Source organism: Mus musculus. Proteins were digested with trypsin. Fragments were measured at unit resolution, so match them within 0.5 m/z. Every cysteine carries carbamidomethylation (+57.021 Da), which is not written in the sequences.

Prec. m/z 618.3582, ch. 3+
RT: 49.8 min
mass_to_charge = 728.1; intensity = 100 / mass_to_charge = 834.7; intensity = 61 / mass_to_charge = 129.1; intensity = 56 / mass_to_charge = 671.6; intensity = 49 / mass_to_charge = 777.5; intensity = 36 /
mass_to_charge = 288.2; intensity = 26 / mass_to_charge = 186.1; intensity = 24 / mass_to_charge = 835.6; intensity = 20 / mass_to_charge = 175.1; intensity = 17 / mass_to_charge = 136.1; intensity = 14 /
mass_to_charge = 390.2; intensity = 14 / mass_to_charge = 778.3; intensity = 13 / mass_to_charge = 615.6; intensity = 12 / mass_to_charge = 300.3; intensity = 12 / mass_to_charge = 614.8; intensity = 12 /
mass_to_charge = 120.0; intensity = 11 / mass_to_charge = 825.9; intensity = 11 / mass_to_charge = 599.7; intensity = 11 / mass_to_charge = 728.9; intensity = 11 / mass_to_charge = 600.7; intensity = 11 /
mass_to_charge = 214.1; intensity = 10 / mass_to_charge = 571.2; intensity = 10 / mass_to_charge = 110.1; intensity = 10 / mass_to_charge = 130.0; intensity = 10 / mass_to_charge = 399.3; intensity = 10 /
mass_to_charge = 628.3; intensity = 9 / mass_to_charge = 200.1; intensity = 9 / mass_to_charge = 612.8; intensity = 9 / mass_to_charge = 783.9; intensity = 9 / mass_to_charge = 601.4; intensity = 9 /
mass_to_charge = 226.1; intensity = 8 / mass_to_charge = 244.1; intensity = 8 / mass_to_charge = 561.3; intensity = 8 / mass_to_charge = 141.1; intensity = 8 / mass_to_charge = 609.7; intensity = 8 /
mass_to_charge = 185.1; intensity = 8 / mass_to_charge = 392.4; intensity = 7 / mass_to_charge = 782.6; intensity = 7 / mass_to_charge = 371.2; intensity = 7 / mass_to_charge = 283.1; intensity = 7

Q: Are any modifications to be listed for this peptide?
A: None to report.

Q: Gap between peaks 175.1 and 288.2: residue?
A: The observed gap, 113.1, agrees with the residue mass of leucine or isoleucine (L/I), 113.1.

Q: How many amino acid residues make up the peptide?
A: A total of 17 residues.

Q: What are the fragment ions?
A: y1+ at 175.1; y2+ at 288.2; y6++ at 392.4; y10++ at 571.2; y11++ at 614.8; y12++ at 671.6; y13++ at 728.1; y14++ at 777.5; y15++ at 834.7; y16+++ at 599.7; b2+ at 186.1; b3+ at 300.3; b4+ at 399.3; b4++ at 200.1; b15++ at 783.9; b3-NH3+ at 283.1; a4+ at 371.2; prec-H2O+++ at 612.8

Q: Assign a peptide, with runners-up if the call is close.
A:
* GKNVILSSAAERPLEIR	0.99